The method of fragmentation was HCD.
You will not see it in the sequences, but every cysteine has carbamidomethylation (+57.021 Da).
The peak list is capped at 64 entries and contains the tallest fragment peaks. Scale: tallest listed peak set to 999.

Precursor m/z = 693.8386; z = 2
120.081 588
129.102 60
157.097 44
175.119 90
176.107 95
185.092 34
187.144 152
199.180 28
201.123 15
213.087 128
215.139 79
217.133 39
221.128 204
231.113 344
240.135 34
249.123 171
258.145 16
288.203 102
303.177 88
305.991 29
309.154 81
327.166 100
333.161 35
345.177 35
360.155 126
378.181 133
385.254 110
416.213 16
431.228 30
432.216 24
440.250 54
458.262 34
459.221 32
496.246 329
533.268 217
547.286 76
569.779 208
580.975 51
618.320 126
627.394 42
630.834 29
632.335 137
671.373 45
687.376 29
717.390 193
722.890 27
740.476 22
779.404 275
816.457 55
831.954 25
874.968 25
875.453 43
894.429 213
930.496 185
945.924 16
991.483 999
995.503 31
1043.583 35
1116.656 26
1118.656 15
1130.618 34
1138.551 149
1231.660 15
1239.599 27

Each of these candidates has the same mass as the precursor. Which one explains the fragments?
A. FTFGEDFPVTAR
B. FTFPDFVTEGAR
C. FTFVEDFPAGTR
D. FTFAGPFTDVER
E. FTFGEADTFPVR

Answer: B
In terms of matched b and y ions, the counts are 7 for A, 13 for B, 7 for C, 8 for D and 7 for E.

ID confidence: confident, 99%
Peak labels:
991.483,y9
120.081,imm(F)
231.113,b2-H2O
496.246,y9^2
779.404,y7
533.268,y5
894.429,y8
569.779,y10^2
221.128,a2
249.123,b2
1138.551,y10
632.335,y6
378.181,b3-H2O
213.087,int PD
360.155,int FPD
175.119,y1
303.177,y3
185.092,int PD-CO
459.221,int PDFV
1239.599,y11
432.216,y4
201.123,int VT